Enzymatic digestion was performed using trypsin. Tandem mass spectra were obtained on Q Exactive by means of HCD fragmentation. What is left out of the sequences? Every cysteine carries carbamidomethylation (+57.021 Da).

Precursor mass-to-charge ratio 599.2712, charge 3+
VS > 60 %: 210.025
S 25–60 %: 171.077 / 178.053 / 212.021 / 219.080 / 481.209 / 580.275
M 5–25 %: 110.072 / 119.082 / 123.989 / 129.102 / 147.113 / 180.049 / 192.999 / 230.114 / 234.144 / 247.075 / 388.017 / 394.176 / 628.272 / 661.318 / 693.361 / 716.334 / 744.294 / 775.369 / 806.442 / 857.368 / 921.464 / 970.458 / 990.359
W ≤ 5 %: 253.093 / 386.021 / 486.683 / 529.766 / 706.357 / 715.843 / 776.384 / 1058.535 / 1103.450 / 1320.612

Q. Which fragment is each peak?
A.
* 147.113 = y1
* 234.144 = y2
* 394.176 = y3
* 481.209 = y4
* 580.275 = y5
* 693.361 = y6
* 806.442 = y7
* 921.464 = y8
* 1058.535 = y9
* 529.766 = y9^2+
* 1320.612 = y11
* 775.369 = y13^2+
* 247.075 = b2
* 990.359 = b8
* 1103.450 = b9
* 129.102 = y1-H2O
* 715.843 = y12-H2O^2+
* 716.334 = y12-NH3^2+
* 486.683 = b8-H2O^2+
* 219.080 = a2
* 110.072 = H immonium

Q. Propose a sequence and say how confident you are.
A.
* DMTQFDHDIIVSCSK [0.99]

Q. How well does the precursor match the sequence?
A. theoretical_mz=599.2712; error=+0.1 ppm.

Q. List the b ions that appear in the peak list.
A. b2, b8 and b9.

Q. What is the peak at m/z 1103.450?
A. m/z 1103.450 is b9: the first 9 residues (DMTQFDHDI), charge 1+.